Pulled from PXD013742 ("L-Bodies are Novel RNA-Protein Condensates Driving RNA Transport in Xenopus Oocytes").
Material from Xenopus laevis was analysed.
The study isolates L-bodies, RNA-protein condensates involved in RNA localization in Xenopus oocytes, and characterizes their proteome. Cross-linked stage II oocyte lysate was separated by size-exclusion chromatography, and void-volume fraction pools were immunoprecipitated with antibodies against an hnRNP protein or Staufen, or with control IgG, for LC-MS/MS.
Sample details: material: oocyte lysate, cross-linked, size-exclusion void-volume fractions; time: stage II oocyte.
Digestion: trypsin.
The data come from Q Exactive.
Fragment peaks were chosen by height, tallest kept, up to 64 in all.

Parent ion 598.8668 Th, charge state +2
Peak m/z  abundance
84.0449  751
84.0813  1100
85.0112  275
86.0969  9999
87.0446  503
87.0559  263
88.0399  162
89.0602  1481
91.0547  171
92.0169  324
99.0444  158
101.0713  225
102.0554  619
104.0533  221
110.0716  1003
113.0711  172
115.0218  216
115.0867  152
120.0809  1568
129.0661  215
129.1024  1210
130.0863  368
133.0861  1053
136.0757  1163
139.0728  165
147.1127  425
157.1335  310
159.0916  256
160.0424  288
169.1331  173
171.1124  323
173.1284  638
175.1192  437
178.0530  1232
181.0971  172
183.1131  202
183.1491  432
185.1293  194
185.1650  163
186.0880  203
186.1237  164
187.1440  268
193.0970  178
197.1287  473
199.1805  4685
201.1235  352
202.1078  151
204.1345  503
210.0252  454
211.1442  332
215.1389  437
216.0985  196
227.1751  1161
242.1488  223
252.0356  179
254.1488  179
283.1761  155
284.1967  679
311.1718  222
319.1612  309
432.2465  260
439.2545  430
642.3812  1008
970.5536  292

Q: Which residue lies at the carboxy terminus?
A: Lysine [K].

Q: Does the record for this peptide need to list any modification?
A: No modifications to list.

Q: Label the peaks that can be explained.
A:
147.1127 → y1
204.1345 → y2
319.1612 → y3
432.2465 → y4
642.3812 → y6
970.5536 → y10
227.1751 → b2
284.1967 → b3
129.1024 → y1-H2O
130.0863 → y1-NH3
186.1237 → y2-H2O
199.1805 → a2
101.0713 → int(GA-CO)
129.0661 → int(GA)
171.1124 → int(LG)
173.1284 → int(SL-CO)
183.1131 → int(SL-H2O)
183.1491 → int(LP-CO)
201.1235 → int(SL)
211.1442 → int(LP)
216.0985 → int(GAS)
242.1488 → int(LGA)
439.2545 → int(PLLD)
84.0813 → immonium K-NH3
86.0969 → immonium L/I
88.0399 → immonium D

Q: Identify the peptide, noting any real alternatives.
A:
  LLGASLPLLDGK (confidence 99%)

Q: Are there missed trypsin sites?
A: There are none.